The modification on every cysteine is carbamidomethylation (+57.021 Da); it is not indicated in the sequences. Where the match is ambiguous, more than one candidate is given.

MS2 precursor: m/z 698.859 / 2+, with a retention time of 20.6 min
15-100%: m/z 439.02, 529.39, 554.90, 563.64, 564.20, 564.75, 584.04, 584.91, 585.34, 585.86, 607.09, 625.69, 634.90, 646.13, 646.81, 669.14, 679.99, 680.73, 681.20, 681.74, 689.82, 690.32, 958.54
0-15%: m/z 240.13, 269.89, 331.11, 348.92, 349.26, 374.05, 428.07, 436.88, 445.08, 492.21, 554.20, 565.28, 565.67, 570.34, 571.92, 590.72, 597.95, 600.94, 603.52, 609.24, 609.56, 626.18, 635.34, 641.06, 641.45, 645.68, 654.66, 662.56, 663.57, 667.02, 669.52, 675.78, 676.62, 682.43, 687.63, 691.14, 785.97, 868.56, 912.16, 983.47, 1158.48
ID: AITKDTRGDYEK
Confidence in the match: near certain
Also possible: none close
Calculated monoisotopic mass: 1395.6994 Da; Explained intensity: 14%; Precursor neutral mass: 1395.703 Da
Peak labels: y8(2+) 492.21 | b5 529.39 | y4 554.20 | y10(2+) 607.09 | y11(2+) 663.57 | parent-H2O(2+) 689.82 | y7 868.56 | b9 958.54 | y8 983.47

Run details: Organism: Arabidopsis thaliana. The study searches for proteins interacting with ARGONAUTE 1 (AGO1) in Arabidopsis seedlings grown under copper deficiency or copper sufficiency. Twin-Strep-tagged AGO1 complexes from independent transgenic lines were affinity purified and identified by tandem MS, with a TST-GFP line as a control for nonspecific binding. Proteolysis: trypsin. MS/MS on Orbitrap Fusion, fragmentation by CID. Low-resolution MS/MS; allow 0.5 m/z on fragment masses.